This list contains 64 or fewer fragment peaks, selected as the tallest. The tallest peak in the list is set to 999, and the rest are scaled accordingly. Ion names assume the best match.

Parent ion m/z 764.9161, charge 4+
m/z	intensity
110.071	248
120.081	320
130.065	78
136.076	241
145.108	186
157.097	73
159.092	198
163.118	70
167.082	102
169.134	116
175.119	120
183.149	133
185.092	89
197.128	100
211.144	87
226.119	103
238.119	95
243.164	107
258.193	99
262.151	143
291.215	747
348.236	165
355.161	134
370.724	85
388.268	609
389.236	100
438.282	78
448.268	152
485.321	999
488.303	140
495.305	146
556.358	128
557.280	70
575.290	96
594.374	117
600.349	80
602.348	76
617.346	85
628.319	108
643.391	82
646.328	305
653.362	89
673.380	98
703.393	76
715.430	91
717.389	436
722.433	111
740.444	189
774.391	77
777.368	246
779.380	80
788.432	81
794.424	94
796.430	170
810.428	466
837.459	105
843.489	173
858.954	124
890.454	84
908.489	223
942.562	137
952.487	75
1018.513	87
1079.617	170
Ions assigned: {"y1": 291.22, "y2": 388.27, "y3": 485.32, "y3++": 243.16, "y4": 556.36, "y5": 643.39, "y6": 740.44, "y6++": 370.72, "b1": 258.19, "b2": 389.24, "b3": 488.30, "b5": 602.35, "b6": 715.43, "b7": 843.49, "b8": 942.56, "b9": 1079.62, "b11++": 653.36, "b12++": 717.39, "b13++": 810.43, "b14++": 858.95, "b15++": 908.49, "y6-H2O": 722.43, "internal VG": 157.10, "internal SP-H2O": 167.08, "internal PV-CO": 169.13, "internal SP": 185.09, "internal PV": 197.13, "internal PEQ": 355.16, "imm(H)": 110.07, "imm(W)": 159.09, "intact tag": 145.11}
Sequences that fit: {"[+144.1021]-LMVGGLQVHPEQWPVLVSDSPSAPPK[+144.1021]": 0.99}
Modified residues: an iTRAQ 4-plex tag on the N-terminus and an iTRAQ 4-plex tag on K26
Theoretical neutral mass: 3055.6408 Da
Precursor error: -1.8 ppm
Share of listed intensity explained: 62%
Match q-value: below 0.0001
Protein's organism: Mus musculus

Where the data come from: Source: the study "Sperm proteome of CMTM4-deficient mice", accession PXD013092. The sample was sourced from Mus musculus. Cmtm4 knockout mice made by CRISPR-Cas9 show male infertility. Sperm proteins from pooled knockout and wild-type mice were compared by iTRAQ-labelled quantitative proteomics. Conditions of this sample: material: sperm; itraq mix: Cmtm4 knockout and wild type. Digestion protease: trypsin. The instrument used was Q Exactive.